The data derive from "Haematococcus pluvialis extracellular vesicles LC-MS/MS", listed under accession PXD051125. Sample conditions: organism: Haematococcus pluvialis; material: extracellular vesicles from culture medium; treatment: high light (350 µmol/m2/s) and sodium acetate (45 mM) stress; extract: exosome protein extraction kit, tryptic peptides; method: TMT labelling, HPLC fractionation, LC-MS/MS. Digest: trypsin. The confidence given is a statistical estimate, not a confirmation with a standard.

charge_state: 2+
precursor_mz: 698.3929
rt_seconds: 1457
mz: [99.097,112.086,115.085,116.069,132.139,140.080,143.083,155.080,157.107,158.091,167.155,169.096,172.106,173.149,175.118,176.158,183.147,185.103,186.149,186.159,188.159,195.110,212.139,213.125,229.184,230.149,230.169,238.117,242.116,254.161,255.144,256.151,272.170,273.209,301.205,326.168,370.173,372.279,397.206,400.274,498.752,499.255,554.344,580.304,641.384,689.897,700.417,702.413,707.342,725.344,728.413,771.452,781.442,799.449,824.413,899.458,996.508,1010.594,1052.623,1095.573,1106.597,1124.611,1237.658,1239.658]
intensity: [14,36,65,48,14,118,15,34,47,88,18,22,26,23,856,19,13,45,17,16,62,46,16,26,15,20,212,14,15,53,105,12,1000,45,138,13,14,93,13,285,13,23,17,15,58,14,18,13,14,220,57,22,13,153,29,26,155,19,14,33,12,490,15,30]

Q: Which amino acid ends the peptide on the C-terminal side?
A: That is arginine (R).

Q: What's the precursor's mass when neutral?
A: It comes to 1394.771 Da, via (m/z − 1.00728) × 2.

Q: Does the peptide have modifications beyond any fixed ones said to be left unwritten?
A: Yes. Modification entry: a TMT 6/10/11-plex tag on the N-terminus.

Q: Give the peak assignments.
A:
175.118,y1 +R
272.170,y2 +P
899.458,y9
996.508,y10 +P
498.752,y10^2
1095.573,y11 +V
301.205,b1 +[TMT6plex]-A
400.274,b2 +V
554.344,b4 +PG
641.384,b5 +S
728.413,b6 +S
799.449,b7 +A
1124.611,b10 +PLD
157.107,y1-H2O
158.091,y1-NH3
254.161,y2-H2O
255.144,y2-NH3
370.173,y3-NH3
580.304,y5-NH3
824.413,y8-H2O
781.442,b7-H2O
1106.597,b10-H2O
273.209,a1
372.279,a2
700.417,a6
771.452,a7
155.080,int(PG)
169.096,int(AP)
326.168,int(PLD)
397.206,int(APLD)
112.086,imm. R-NH3
230.169,intact tag

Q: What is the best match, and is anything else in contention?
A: [TMT6plex]-AVPGSSAPLDPR (0.99)

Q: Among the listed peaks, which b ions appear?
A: b1, b2, b4, b5, b6, b7 and b10.

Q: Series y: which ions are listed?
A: y1, y2, y9, y10 and y11.

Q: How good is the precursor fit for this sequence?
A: Taking 698.3933 as the calculated m/z, the error equals -0.6 ppm.